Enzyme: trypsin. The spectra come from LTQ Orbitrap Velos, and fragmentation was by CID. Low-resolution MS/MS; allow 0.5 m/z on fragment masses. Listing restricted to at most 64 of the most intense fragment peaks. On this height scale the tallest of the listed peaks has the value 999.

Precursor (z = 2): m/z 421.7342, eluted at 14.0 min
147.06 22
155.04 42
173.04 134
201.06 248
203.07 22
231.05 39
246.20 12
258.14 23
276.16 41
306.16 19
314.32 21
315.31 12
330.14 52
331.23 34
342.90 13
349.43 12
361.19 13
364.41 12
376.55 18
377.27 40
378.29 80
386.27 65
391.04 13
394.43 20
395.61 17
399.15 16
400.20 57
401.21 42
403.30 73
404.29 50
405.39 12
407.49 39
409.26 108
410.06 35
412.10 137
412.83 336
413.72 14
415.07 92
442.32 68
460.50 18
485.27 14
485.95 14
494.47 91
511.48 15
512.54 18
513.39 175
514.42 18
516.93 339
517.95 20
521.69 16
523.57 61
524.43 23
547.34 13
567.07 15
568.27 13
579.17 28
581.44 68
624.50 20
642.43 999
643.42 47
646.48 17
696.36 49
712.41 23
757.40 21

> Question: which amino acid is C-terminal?
Lysine, written K.

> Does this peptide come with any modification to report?
No reportable modification.

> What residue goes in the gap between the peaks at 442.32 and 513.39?
Here the gap is 71.07, a match for alanine (A) with its residue mass of 71.04.

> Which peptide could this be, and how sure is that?
AEEAPVVK
Probability correct: 99%

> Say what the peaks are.
y1+ at 147.06, a2+ at 173.04, b2+ at 201.06, b3+ at 330.14, y7++ at 386.27, b4+ at 401.21, p-H2O++ at 412.83, y4+ at 442.32, y5+ at 513.39, y5+ isotope at 514.42, y6+ at 642.43, y6+ isotope at 643.42, b7+ at 696.36

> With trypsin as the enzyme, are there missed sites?
Zero missed sites.

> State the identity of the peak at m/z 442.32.
The signal at m/z 442.32 corresponds to y4+, namely the last 4 residues (PVVK), charge 1+.

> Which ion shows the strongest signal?
m/z: 642.43 | Ion: y6+ | Description: the last 6 residues (EAPVVK), charge 1+

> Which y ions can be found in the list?
y1, y4, y5, y6 and y7.